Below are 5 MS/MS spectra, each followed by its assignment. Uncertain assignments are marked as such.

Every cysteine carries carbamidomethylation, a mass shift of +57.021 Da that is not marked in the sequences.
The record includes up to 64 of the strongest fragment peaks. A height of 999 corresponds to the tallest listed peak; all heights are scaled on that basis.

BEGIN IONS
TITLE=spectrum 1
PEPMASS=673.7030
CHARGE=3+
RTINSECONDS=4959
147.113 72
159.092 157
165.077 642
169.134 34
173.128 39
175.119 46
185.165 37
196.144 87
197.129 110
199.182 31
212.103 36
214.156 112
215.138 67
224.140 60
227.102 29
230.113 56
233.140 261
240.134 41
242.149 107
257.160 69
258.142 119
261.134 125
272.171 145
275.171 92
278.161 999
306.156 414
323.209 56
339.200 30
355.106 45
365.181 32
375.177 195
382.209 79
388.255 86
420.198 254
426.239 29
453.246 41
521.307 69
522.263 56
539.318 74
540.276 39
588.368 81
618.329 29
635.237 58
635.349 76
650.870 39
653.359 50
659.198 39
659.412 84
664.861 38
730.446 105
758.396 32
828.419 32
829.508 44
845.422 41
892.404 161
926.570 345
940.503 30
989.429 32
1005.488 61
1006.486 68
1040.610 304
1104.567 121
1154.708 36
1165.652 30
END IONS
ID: unknown
Precursor neutral mass: 2018.087 Da

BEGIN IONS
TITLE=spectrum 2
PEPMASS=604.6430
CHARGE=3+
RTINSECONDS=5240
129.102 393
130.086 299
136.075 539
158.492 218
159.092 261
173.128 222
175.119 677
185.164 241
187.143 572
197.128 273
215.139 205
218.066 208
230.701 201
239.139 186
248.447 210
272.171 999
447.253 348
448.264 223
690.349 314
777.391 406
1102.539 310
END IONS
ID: EVIASTNCNLTM[Oxidation]SLLK selected as M+2
Probability correct: 0.35
Precursor neutral mass: 1810.907 Da (M+2 peak)
Identified fragments: 187.143: y3 2+ | 1102.539: b10 | 129.102: y1-H2O | 130.086: y1-NH3 | 690.349: y12-H2O 2+

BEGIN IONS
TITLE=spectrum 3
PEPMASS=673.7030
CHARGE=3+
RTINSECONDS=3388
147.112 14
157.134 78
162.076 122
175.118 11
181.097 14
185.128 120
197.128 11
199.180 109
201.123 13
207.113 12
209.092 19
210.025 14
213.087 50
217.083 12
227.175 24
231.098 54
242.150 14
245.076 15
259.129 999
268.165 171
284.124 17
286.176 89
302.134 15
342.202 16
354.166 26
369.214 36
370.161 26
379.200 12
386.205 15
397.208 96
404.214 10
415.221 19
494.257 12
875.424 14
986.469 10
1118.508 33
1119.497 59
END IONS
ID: LSVTGLTETVNEVSKLSNK
Probability correct: 0.40
Precursor neutral mass: 2018.087 Da
Identified fragments: 147.112: y1 | 201.123: b2

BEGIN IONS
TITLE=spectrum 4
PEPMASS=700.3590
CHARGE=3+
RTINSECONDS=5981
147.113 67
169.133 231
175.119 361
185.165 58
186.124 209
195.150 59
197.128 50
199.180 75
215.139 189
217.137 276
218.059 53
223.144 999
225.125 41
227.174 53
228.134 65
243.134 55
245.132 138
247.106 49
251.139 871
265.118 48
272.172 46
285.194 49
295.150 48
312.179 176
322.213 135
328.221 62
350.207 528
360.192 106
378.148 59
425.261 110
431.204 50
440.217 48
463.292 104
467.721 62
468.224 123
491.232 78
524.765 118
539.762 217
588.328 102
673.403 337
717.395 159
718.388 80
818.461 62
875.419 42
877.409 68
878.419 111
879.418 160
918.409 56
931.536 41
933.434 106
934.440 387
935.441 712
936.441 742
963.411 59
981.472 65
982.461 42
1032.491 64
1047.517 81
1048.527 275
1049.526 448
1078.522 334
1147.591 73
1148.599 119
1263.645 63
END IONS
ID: no reliable match
Precursor neutral mass: 2098.055 Da

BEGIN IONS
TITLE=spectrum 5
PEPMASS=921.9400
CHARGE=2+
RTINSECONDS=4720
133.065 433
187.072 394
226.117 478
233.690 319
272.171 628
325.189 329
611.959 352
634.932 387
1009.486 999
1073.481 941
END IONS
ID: no peptide assigned
Precursor neutral mass: 1841.865 Da

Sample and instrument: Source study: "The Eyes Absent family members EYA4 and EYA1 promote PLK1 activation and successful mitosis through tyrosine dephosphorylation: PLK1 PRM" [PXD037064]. The sample under study is from Homo sapiens. Enzyme: trypsin. Measured on Q Exactive (HCD).